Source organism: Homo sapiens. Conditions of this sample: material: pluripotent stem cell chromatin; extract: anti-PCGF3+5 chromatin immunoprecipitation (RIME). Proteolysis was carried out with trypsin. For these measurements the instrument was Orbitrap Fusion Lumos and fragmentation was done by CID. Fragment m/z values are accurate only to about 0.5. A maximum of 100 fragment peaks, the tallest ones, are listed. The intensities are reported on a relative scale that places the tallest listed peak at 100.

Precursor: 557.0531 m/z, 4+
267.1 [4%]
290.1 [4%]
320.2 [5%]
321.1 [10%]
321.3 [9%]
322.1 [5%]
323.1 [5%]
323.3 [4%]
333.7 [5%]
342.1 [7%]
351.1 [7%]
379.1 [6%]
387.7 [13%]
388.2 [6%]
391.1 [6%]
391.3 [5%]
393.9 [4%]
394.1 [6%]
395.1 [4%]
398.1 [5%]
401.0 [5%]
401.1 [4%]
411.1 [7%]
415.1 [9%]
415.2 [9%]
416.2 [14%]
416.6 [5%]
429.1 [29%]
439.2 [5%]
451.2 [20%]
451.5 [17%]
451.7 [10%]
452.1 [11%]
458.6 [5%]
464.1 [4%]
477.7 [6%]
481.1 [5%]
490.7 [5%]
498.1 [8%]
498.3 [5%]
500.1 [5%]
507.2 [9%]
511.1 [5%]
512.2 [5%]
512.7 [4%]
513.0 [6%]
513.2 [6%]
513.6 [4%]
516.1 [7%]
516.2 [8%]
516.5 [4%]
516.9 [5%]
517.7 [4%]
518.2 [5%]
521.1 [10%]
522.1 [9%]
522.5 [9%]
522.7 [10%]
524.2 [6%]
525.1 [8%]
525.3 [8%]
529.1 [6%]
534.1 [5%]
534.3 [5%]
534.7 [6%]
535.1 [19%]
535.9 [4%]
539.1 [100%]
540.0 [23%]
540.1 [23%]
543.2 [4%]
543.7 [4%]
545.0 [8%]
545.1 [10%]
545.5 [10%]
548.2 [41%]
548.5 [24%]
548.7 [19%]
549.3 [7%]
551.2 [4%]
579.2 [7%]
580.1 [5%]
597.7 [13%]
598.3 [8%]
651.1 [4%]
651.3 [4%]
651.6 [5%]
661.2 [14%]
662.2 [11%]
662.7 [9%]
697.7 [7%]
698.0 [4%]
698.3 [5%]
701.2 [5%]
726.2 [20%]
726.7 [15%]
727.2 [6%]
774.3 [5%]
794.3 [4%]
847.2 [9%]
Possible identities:
- (tmtpro)-VEQLGAEGNVEESQK(tmtpro), probability 0.90
Modifications: a TMTpro tag on the N-terminus and a TMTpro tag on K15 | Theoretical neutral mass: 2224.1832 Da | Precursor mass error: +0.0 ppm | Bond coverage: 6 of 14 | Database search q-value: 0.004 | Species: Homo sapiens | Measured neutral mass: 2224.183 Da
Fragment matches:
y1+ 451.2
y8++ 597.7
y9++ 662.7
y11++ 726.7
y13++ 847.2
b8++ 545.1